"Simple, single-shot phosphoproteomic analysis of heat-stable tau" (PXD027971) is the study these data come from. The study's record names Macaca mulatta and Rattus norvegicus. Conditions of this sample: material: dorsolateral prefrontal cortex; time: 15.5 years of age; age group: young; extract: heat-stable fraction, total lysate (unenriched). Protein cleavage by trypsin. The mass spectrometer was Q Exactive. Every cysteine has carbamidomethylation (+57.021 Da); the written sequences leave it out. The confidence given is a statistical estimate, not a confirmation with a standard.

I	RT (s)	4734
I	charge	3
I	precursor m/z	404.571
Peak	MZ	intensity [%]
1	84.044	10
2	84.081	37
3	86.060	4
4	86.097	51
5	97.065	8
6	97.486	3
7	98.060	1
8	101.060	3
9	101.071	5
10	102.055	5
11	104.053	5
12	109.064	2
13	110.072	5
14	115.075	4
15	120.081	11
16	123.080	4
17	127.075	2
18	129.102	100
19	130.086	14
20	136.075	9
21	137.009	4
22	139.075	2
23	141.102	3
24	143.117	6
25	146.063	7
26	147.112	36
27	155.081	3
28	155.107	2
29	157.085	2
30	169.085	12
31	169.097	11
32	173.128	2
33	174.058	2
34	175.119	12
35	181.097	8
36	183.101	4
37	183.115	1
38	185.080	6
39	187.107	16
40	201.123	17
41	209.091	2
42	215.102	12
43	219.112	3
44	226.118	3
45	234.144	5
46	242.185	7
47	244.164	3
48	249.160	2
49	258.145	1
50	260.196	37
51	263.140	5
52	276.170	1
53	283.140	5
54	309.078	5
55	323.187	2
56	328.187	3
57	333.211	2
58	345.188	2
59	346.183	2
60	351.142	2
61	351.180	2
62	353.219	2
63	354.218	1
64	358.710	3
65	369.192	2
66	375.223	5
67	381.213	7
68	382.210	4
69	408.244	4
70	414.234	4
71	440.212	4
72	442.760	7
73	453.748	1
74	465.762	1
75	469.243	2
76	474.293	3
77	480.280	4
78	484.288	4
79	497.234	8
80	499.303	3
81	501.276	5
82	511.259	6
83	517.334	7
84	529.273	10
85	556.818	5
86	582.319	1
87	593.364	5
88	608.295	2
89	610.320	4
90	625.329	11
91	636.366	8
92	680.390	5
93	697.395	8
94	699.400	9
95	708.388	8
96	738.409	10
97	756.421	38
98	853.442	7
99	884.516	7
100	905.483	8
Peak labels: 147.112 -> y1; 260.196 -> y2; 375.223 -> y3; 474.293 -> y4; 699.400 -> y6; 756.421 -> y7; 884.516 -> y8; 442.760 -> y8++; 499.303 -> y9++; 556.818 -> y10++; 215.102 -> b2; 328.187 -> b3; 738.409 -> b7; 129.102 -> y1-H2O; 130.086 -> y1-NH3; 242.185 -> y2-H2O; 187.107 -> a2; 283.140 -> int(GPQ); 382.210 -> int(GPQV); 414.234 -> int(DLKG); 440.212 -> int(PQVD); 84.044 -> imm. Q-NH3; 84.081 -> imm. K-NH3; 86.097 -> imm. L/I; 101.071 -> imm. Q
Candidate peptides:
- VDLKGPQVDIK: high
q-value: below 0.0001 | Species: Macaca mulatta | Observed mass: 1210.691 Da | Order not fixed by the main ion series: P6-Q7